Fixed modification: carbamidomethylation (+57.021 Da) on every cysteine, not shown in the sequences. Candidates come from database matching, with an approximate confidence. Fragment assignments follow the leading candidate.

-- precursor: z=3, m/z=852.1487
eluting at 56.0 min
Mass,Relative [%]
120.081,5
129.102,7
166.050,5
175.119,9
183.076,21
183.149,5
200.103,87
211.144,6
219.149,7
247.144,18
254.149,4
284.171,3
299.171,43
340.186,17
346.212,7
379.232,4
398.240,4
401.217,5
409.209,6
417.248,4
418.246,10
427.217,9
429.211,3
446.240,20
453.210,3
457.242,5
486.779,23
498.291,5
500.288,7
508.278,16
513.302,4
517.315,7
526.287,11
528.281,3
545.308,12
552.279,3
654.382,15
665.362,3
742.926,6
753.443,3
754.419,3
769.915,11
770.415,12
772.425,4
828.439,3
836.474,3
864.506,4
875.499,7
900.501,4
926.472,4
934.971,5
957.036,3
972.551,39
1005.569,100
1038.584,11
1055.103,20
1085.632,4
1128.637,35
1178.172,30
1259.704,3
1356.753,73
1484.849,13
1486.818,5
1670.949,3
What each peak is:
* 120.08 = immonium F
* 175.12 = y1
* 183.08 = b2-NH3
* 183.15 = int PL-CO
* 200.10 = b2
* 211.14 = int PL
* 219.15 = int VF-CO
* 247.14 = int VF
* 299.17 = b3
* 340.19 = int PLE
* 346.21 = int VFV
* 418.25 = a4
* 427.22 = int PLES
* 429.21 = b4-NH3
* 446.24 = b4
* 453.21 = y3
* 486.78 = y8++
* 517.32 = a5
* 526.29 = int PLESV
* 528.28 = b5-NH3
* 545.31 = b5
* 552.28 = y4
* 654.38 = int PLESVK
* 665.36 = y5
* 742.93 = y13++
* 875.50 = y7
* 900.50 = y16++
* 957.04 = y17++
* 972.55 = y8
* 1005.57 = y18++
* 1055.10 = y19++
* 1085.63 = y9
* 1128.64 = y20++
* 1178.17 = y21++
* 1259.70 = y11
* 1356.75 = y12
* 1484.85 = y13
* 1670.95 = y15
Top candidate: AQVFVPLESVKPSSLPPLIVYDR
Conf.: very high
Other candidates: none
Modified residues: none
Formula: C120H192N28O33
Cleavages seen: 17 of 22
Protein: ADP-ribosylation factor-binding protein GGA2 (GGA2, Q9UJY4)
Position in protein: 472-494
Taxon: Homo sapiens
Neutral mass: 2553.424 Da

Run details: Organism of origin: Homo sapiens. The fragments were produced by HCD.